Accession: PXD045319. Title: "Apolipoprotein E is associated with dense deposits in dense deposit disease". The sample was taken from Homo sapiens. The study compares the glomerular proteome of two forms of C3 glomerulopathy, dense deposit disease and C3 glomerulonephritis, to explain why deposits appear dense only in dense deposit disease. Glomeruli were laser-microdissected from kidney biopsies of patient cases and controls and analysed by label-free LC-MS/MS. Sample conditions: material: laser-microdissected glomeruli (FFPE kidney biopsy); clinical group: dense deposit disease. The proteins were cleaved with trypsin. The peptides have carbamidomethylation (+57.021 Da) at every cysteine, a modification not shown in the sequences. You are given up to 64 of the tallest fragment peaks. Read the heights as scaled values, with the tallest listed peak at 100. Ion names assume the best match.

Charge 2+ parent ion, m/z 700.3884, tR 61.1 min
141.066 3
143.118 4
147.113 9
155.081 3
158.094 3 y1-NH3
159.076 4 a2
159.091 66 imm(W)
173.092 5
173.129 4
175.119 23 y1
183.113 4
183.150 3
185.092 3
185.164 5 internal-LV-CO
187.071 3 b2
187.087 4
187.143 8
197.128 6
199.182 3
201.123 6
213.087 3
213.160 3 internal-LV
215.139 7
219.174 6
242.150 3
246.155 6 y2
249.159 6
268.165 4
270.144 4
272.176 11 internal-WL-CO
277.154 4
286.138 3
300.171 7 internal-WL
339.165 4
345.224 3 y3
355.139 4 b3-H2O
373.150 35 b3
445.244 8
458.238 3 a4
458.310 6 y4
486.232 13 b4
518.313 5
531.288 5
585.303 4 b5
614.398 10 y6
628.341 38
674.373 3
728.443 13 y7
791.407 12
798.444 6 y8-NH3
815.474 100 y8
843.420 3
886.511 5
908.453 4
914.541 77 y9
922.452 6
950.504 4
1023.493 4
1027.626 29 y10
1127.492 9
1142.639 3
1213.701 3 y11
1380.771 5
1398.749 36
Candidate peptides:
1. GEWLVSNGVLVAR | 0.99
Modifications: none | Elemental formula: C63H102N18O18 | Monoisotopic mass: 1398.7619 Da | Mass error: +0.2 ppm | Cleavages seen: 10 of 12 | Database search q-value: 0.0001 | From protein: Cytosolic phospholipase A2 beta (PLA2G4B, P0C869) | Position in protein: 135-147 | Taxon: Homo sapiens | Precursor neutral mass: 1398.762 Da